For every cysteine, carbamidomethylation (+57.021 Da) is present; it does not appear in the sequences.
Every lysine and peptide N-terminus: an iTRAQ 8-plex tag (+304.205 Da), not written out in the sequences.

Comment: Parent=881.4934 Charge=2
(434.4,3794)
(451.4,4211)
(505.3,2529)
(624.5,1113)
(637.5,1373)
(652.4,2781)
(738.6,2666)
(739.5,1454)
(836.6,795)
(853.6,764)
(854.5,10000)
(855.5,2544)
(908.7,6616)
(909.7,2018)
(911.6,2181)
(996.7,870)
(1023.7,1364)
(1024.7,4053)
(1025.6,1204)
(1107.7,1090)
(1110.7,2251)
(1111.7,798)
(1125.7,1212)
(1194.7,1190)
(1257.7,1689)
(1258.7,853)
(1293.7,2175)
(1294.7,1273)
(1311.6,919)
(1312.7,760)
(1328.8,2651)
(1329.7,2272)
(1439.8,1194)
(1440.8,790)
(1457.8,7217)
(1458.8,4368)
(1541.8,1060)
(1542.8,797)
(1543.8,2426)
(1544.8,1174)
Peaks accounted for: y1 at 451.4 | y3 at 637.5 | y4 at 738.6 | y6 at 908.7 | y7 at 1023.7 | y8 at 1110.7 | y9 at 1257.7 | y10 at 1328.8 | b1 at 434.4 | b2 at 505.3 | b3 at 652.4 | b4 at 739.5 | b5 at 854.5 | b6 at 911.6 | b7 at 1024.7 | b8 at 1125.7 | b10 at 1311.6 | b5-H2O at 836.6 | b8-H2O at 1107.7 | b9-H2O at 1194.7 | b10-H2O at 1293.7 | a3 at 624.5 | b5 isotope at 855.5 | y6 isotope at 909.7 | b7 isotope at 1025.6 | y8 isotope at 1111.7 | y9 isotope at 1258.7 | b10-H2O isotope at 1294.7 | b10 isotope at 1312.7 | y10 isotope at 1329.7
Leading candidate: EAFSDGITSVK (99%)
Formula: C64[13C]14H128N18[15N]2O25
Calculated mass: 1760.9770 Da
Error: -2.7 ppm
Share of listed intensity explained: 77%
Bond coverage: 9 of 10
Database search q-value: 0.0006
Source protein: Asparagine synthetase [glutamine-hydrolyzing] (Asns, P49088)
Position in protein: 468-478
Precursor neutral mass: 1760.972 Da
Order not fixed by the main ion series: S9-V10

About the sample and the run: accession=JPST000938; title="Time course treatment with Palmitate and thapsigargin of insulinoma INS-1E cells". The sample comes from Rattus rattus. Sample conditions: material: INS-1E insulinoma cells; strain: INS-1E. Proteins were cut into peptides with trypsin. The peptide ions were fragmented by CID; the mass spectrometer was LTQ Orbitrap Velos. Fragment tolerance: 0.5 m/z.